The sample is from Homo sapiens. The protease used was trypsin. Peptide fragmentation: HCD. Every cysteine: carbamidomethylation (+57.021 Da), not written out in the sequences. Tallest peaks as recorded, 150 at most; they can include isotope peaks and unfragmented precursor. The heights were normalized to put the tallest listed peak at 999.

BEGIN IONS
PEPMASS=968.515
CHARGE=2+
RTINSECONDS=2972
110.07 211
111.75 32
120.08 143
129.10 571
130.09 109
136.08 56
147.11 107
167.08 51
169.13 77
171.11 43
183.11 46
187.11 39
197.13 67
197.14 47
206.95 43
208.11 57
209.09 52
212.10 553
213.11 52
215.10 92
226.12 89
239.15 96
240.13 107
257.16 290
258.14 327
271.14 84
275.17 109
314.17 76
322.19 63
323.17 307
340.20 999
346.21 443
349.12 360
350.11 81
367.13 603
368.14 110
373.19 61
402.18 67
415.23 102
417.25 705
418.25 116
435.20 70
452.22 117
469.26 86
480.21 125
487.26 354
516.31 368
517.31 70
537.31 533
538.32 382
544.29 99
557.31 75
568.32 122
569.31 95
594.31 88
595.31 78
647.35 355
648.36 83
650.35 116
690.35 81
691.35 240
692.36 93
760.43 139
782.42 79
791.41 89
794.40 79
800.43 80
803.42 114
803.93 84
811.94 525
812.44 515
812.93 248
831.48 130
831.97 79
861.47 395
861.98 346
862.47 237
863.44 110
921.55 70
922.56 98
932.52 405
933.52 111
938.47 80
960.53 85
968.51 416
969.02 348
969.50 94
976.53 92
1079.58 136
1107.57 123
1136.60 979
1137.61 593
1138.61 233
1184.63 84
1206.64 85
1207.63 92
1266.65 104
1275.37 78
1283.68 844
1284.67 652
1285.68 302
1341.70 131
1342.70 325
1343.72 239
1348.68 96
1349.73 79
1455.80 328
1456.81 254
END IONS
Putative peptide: VDVPNKFGFTALMVAAQK 99%
Chemical formula: C89H142N22O24S
Calculated mass: 1935.0288 Da
Bond coverage: 14 of 17
Organism: Homo sapiens
Measured neutral mass: 1935.015 Da
Residues the ladder does not order: V1-D2, P4-K6
Peaks accounted for:
120.08: immonium F
129.10: y1-H2O
130.09: y1-NH3
147.11: y1
169.13: internal VP-CO
171.11: internal VA
187.11: a2
197.13: internal VP
212.10: internal PN
213.11: internal PN isotope
215.10: b2
257.16: y2-H2O
258.14: y2-NH3
271.14: internal AAQ
275.17: y2
314.17: b3
340.20: internal PNK
346.21: y3
373.19: internal MVAA
415.23: internal ALMV
417.25: y4
418.25: y4 isotope
487.26: internal PNKF
516.31: y5
517.31: y5 isotope
544.29: b10-H2O++
647.35: y6
648.36: y6 isotope
691.35: internal PNKFGF
692.36: internal PNKFGF isotope
760.43: y7
782.42: b7-H2O
800.43: b7
803.42: y15-NH3++
803.93: y15-NH3++ isotope
811.94: y15++
812.44: y15++ isotope
831.48: y8
861.47: y16++
861.98: y16++ isotope
932.52: y9
933.52: y9 isotope
968.51: parent++
969.02: parent++ isotope
1079.58: y10
1136.60: y11
1137.61: y11 isotope
1138.61: y11 2nd isotope
1266.65: y12-NH3
1283.68: y12
1284.67: y12 isotope
1285.68: y12 2nd isotope